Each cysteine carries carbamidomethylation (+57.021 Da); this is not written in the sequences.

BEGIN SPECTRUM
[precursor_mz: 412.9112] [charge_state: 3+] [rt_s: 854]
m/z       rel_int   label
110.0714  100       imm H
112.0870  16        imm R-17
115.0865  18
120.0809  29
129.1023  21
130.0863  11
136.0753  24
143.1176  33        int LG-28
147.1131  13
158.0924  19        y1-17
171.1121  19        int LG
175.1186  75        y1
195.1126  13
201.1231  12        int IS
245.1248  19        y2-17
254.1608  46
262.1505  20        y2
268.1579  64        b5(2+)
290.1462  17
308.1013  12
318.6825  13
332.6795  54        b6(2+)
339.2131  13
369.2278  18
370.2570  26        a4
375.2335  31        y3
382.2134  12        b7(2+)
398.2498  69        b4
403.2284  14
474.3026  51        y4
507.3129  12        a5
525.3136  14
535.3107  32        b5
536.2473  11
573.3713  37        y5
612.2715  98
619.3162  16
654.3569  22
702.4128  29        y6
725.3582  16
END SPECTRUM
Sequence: RLGAHEVVISR
Match probability: 99%
Calculated mass: 1235.7099 Da; Mass error: +1.5 ppm; Share of listed intensity explained: 62%; Cleavages seen: 7 of 10

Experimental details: The protein sample was treated with trypsin for digestion. Instrument: Q Exactive; fragmentation: HCD.